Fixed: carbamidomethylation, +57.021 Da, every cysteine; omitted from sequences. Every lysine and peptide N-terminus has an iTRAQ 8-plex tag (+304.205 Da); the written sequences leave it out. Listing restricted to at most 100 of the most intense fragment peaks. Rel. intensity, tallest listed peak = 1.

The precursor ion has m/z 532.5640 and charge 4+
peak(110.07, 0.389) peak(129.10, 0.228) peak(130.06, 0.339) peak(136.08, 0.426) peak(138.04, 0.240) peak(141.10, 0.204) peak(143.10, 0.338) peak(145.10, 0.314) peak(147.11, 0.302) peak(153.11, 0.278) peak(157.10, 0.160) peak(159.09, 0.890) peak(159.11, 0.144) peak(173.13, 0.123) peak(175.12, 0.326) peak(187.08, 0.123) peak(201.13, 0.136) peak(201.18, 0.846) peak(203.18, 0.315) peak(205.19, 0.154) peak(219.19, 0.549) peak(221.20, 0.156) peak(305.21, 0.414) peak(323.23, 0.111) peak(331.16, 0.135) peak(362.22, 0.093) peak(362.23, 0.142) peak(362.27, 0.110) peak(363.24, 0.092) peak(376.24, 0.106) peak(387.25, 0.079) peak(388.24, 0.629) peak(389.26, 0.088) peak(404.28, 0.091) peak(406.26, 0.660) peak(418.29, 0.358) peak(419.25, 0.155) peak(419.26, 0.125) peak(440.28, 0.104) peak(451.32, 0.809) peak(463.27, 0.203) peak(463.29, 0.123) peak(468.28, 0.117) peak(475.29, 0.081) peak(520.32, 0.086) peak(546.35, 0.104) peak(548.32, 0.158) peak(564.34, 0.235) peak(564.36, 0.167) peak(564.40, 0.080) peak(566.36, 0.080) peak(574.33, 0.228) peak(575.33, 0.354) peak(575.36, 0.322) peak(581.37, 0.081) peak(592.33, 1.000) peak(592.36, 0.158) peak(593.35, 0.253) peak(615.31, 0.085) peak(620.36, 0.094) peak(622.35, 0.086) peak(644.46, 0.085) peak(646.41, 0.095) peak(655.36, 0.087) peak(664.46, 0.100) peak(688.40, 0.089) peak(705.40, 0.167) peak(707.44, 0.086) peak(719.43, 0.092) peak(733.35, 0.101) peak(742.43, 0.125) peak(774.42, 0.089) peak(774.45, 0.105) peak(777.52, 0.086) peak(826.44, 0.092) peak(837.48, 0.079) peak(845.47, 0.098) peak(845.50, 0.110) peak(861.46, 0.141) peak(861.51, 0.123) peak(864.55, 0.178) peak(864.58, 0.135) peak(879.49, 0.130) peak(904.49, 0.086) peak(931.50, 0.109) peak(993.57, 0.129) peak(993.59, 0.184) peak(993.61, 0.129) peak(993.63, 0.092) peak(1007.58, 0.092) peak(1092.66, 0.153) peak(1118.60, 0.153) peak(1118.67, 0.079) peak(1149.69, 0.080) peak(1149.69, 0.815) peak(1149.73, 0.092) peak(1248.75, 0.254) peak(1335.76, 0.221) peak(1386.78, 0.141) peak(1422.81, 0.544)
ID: TWISSVGVESIGKR
Certainty: secure, 99%
Modifications: only the fixed ones | Formula: C81[13C]14H159N25[15N]2O27 | Calculated monoisotopic mass: 2126.2309 Da | Intensity explained: 32% | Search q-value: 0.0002 | Protein's organism: Arachis hypogaea | Neutral mass: 2126.227 Da
Peaks accounted for: 159.09 = imm(W), 175.12 = y1+, 305.21 = tag ion, 331.16 = internal SSVG, 389.26 = y4++, 406.26 = b1+, 564.34 = a2+, 574.33 = b2-H2O+, 592.33 = b2+, 774.45 = b4-H2O+, 777.52 = y4+, 861.51 = y13++, 864.55 = y5+, 879.49 = b5+, 993.61 = y6+, 1092.66 = y7+, 1149.69 = y8+, 1248.75 = y9+, 1335.76 = y10+, 1422.81 = y11+

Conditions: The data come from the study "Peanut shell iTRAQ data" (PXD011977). Species sampled: Arachis hypogaea. The sample: run type: fraction series; material: shell; extract: high-pH reversed-phase peptide fraction; itraq channels: mixed treatment conditions. Proteins were proteolysed with trypsin. Analysis was carried out on TripleTOF 5600.